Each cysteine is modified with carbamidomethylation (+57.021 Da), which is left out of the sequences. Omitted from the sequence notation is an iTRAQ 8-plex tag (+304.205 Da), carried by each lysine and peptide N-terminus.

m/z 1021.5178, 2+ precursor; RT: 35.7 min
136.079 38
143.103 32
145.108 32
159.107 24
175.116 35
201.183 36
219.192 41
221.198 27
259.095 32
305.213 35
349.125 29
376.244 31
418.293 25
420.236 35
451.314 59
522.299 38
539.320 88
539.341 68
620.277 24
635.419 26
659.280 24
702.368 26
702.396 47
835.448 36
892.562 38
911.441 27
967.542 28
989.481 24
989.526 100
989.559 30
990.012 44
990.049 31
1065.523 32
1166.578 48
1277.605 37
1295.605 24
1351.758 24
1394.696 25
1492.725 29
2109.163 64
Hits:
#1 PM(+15.99)VVETFSEYPPLGR (good)
#2 P(+15.99)MVVETFSEYPPLGR (speculative)
Chemical formula: C86[13C]7H144N21[15N]O27S | Monoisotopic mass: 2041.0497 Da | Error: -14.0 ppm | Matched intensity: 32% | Bond coverage: 7 of 14 | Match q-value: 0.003 | Precursor neutral mass: 2041.021 Da | Order not fixed by the main ion series: P1-V3, F7-E9, P11-G14
Fragment ions (best match): 175.116: y1; 522.299: y5-17; 539.320: y5; 702.396: y6; 989.526: precursor-64(2+); 1065.523: y9; 1166.578: y10; 1277.605: y11-18; 1295.605: y11; 1394.696: y12

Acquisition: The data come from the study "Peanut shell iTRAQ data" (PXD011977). The sample was prepared from Arachis hypogaea. Proteins were cut into peptides with trypsin. Measured on TripleTOF 5600.